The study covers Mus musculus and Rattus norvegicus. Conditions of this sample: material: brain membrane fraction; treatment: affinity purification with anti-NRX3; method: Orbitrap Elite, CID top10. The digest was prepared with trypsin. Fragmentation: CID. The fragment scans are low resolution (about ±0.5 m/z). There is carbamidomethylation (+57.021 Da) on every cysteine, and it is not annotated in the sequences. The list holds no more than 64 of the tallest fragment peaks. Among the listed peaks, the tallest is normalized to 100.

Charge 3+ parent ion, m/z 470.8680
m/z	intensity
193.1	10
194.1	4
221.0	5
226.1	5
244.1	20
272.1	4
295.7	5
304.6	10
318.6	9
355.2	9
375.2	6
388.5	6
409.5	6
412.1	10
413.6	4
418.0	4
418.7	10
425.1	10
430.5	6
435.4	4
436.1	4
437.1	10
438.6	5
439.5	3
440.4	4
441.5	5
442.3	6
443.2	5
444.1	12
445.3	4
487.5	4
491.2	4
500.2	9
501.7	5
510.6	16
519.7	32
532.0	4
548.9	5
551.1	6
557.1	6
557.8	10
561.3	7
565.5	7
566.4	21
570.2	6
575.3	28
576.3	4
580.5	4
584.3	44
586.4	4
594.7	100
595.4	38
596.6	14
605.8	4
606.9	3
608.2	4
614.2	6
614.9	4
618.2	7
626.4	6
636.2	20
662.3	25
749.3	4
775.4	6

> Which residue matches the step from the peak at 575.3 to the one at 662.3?
The observed gap, 87.0, agrees with the residue mass of serine (S), 87.0.

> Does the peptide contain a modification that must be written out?
Yes, the peptide carries formylation on the N-terminus.

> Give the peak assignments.
y2 244.1, y5 575.3, y6 662.3, y7 775.4, y9^2 500.2, y10^2 557.8, y11^2 626.4, b3 412.1, b5 636.2, b5^2 318.6, b6 749.3, b6^2 375.2, b7^2 418.7, b9^2 519.7, b10^2 584.3, y2-18 226.1, y3-18 355.2, b5-18 618.2, b9-18^2 510.6, y5 13C 576.3

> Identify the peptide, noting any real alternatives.
[Formyl]-MHDSHLSSDEPK
Match confidence: 90%